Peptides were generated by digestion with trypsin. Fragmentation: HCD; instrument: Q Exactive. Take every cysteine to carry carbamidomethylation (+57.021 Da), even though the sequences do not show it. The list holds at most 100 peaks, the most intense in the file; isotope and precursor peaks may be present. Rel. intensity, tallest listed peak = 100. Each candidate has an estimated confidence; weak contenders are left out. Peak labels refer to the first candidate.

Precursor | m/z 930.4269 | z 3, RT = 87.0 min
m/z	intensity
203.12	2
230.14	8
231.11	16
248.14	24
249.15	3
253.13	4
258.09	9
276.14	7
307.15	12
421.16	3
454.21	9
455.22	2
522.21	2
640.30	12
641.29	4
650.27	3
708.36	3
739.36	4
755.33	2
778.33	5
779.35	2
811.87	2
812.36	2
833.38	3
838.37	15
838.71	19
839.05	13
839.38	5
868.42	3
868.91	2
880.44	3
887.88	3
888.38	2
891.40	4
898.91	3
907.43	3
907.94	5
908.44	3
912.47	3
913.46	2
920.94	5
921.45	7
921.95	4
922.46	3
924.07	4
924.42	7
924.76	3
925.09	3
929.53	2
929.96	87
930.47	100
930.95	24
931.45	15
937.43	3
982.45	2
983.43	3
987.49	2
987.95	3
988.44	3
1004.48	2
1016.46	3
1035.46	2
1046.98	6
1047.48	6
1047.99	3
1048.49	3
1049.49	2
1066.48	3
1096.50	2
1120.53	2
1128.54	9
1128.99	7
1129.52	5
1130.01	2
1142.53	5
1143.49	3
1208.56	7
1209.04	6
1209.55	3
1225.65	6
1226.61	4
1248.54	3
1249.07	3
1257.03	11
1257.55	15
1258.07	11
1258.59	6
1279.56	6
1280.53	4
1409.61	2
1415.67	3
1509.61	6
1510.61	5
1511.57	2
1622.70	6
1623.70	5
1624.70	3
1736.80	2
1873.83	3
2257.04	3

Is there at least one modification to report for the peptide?
Yes, specifically deamidation on N15.

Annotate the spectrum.
y2 307.15, y3 454.21, y4 640.30, y5 739.36, y6 868.42, y7 983.43, y8 1143.49, y9 1280.53, y12²⁺ 812.36, y13 1736.80, y13²⁺ 868.91, y17 2257.04, y17²⁺ 1128.99, y18²⁺ 1209.04, y19²⁺ 1257.55, y19³⁺ 838.71, b2 276.14, y15-H2O²⁺ 987.95, y15-NH3²⁺ 988.44, y17-NH3²⁺ 1120.53, y19-H2O²⁺ 1248.54, y19-NH3²⁺ 1249.07, b8-H2O 1035.46, b17-H2O²⁺ 1066.48, a2 248.14, prec-H2O³⁺ 924.42, internal PCY 421.16, internal PCYT 522.21, internal PCYTQ 650.27, y3+i 455.22, y19³⁺+i 839.05, y19³⁺+2i 839.38, prec-H2O³⁺+i 924.76, prec-H2O³⁺+2i 925.09, y18²⁺+i 1209.55

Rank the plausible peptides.
QFPCYTQQILTEHCN[+0.9840]EVWFCK (confidence 0.90)